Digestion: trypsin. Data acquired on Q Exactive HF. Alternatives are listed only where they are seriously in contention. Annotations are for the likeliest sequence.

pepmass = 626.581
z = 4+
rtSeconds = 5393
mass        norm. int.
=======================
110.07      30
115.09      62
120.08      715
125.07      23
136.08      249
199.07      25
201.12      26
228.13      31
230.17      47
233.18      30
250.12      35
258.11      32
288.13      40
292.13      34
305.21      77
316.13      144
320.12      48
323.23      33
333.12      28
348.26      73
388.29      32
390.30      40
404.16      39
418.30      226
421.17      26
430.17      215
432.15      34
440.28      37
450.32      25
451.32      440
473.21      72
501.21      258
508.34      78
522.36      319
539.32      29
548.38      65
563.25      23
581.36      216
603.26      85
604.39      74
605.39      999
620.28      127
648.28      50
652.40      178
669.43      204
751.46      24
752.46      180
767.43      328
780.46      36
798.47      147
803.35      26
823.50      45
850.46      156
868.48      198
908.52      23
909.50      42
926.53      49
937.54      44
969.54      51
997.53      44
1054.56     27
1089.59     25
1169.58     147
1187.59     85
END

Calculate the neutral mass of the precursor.
Neutral mass = 4 × (m/z − 1.00728) = 2502.295 Da.

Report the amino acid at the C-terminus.
Lysine, written K.

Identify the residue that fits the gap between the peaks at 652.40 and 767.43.
Between the peaks lies a gap of 115.03, matching aspartate (D), for which the residue mass is 115.03.

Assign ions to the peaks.
451.32 (y1 +K[TMTpro]), 522.36 (y2 +A), 669.43 (y3 +F), 798.47 (y4 +E), 926.53 (y5 +Q), 1089.59 (y6 +Y), 418.30 (b1 +[TMTpro]-I), 581.36 (b2 +Y), 652.40 (b3 +A), 767.43 (b4 +D), 868.48 (b5 +T), 1187.59 (b8 +FGD), 780.46 (y4-H2O), 908.52 (y5-H2O), 909.50 (y5-NH3), 850.46 (b5-H2O), 997.53 (b6-H2O), 1054.56 (b7-H2O), 1169.58 (b8-H2O), 390.30 (a1), 228.13 (int(IN)), 258.11 (int(QE)), 292.13 (int(YQ)), 320.12 (int(FGD)), 421.17 (int(YQE)), 120.08 (F immonium), 136.08 (Y immonium), 305.21 (whole tag)

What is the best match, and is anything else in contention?
[TMTpro]-IYADTFGDINYQEFAK[TMTpro], 0.99

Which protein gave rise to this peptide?
116 kDa U5 small nuclear ribonucleoprotein component (Eftud2, F1LM66), residues 323 to 338.

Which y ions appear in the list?
y1, y2, y3, y4, y5 and y6.

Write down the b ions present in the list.
b1, b2, b3, b4, b5 and b8.